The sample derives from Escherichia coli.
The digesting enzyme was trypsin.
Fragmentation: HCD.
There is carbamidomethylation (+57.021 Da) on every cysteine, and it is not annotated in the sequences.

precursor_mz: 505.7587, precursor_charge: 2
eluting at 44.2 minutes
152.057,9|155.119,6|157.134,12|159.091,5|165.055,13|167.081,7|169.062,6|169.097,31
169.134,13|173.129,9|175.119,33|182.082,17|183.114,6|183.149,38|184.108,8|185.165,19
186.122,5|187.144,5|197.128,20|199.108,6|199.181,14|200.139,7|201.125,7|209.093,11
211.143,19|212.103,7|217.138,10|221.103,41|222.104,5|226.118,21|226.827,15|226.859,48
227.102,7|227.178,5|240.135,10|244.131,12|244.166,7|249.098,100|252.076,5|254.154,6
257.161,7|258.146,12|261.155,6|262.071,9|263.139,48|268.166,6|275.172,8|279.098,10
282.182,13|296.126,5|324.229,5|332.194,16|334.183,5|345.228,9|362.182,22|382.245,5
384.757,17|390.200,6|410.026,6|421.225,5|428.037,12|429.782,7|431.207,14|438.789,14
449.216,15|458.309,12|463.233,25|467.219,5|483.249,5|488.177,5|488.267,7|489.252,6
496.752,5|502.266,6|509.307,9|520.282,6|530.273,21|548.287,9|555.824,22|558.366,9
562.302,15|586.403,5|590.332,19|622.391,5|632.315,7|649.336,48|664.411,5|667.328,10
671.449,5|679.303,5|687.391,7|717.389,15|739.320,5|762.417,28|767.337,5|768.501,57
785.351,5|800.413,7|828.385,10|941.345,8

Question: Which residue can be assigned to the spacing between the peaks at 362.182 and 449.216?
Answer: Gap of 87.034 observed, consistent with residue mass 87.032 for serine (S).

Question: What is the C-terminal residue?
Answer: Lysine (K)

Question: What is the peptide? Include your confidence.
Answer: (pyro)-QHLSVMGQK [0.99]

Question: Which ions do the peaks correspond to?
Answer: 249.098 (b2), 649.336 (y6), 221.103 (a2), 762.417 (y7), 463.233 (y4), 362.182 (b3), 530.273 (b5-H2O), 332.194 (y3), 449.216 (b4), 562.302 (y5), 431.207 (b4-H2O), 258.146 (y2-NH3), 548.287 (b5), 275.172 (y2), 257.161 (y2-H2O), 632.315 (y6-NH3), 496.752 (p-H2O(2+)), 222.104 (a2+i), 334.183 (a3)

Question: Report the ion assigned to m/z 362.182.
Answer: Peak m/z 362.182 -> b3: the first 3 residues (QHL), charge 1+.

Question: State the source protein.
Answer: Protein YcgL (ycgL, P0AB45), residues 94 to 102.

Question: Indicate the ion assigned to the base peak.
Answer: The peak at m/z 249.098 is b2: the first 2 residues (QH), charge 1+.